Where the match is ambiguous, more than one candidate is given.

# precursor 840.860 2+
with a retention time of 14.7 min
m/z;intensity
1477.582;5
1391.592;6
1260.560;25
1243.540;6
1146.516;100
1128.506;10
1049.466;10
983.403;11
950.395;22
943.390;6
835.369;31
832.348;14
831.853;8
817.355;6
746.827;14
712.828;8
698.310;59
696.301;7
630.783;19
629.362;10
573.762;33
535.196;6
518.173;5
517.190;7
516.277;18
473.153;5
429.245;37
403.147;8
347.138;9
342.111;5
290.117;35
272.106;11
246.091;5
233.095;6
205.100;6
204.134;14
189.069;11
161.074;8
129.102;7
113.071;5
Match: GMTMNPVDHPN[-17.0265]GGGEGK (70%)
Assignments: 129.102 y1-H2O | 161.074 a2 | 189.069 b2 | 204.134 y2 | 205.100 int MT-CO | 233.095 int MT | 246.091 int MN | 272.106 b3-H2O | 290.117 b3 | 347.138 int TMN | 403.147 b4-H2O | 517.190 b5-H2O | 518.173 b5-NH3 | 535.196 b5 | 573.762 y12^2+ | 630.783 y13^2+ | 696.301 y14^2+ | 698.310 y8 | 746.827 y15^2+ | 817.355 y9-H2O | 831.853 prec-H2O^2+ | 832.348 prec-NH3^2+ | 835.369 y9 | 950.395 y10 | 983.403 b9 | 1049.466 y11 | 1128.506 y12-H2O | 1146.516 y12 | 1243.540 y13-NH3 | 1260.560 y13 | 1391.592 y14 | 1477.582 b15

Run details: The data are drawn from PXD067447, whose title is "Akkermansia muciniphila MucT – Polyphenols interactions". Sample source (organism): Akkermansia muciniphila ATCC BAA-835. Proteolysis was carried out with trypsin. How were the spectra acquired? On Orbitrap Exploris 480, using HCD.